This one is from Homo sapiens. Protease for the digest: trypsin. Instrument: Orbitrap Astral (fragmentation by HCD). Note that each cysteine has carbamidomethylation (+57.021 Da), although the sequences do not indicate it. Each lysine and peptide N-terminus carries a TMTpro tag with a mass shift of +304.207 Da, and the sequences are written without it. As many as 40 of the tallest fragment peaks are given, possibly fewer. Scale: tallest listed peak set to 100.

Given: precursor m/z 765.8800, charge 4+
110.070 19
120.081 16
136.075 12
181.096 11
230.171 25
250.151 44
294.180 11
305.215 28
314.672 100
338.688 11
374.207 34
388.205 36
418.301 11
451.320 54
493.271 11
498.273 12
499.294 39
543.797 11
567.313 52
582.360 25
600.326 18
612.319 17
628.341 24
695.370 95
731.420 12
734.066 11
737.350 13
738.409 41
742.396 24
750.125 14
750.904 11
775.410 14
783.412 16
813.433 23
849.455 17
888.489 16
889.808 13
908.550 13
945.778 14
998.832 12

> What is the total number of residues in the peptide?
Number of residues: 20.

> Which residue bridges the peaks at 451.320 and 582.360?
The residue matching the gap of 131.040 is methionine (M), residue mass 131.040.

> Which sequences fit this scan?
GHEFIPTLYHFPTNCEACMK
Conf.: 0.99
Runners-up: none in contention

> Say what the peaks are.
y1 at 451.32; y2 at 582.36; y3 at 742.40; y4 at 813.43; b2 at 499.29; b2++ at 250.15; b3 at 628.34; b3++ at 314.67; b4 at 775.41; b4++ at 388.21; b5 at 888.49; b6++ at 493.27; b7++ at 543.80; immonium H at 110.07; immonium F at 120.08; immonium Y at 136.08; tag ion at 305.22

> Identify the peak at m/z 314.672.
m/z: 314.672 | Ion: b3++ | Description: the first 3 residues (GHE), charge 2+

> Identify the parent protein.
Rho-associated protein kinase 2 (ROCK2, O75116), residues 1260 to 1279.

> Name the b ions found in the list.
b2, b3, b4, b5, b6 and b7.

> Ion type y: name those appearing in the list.
y1, y2, y3 and y4.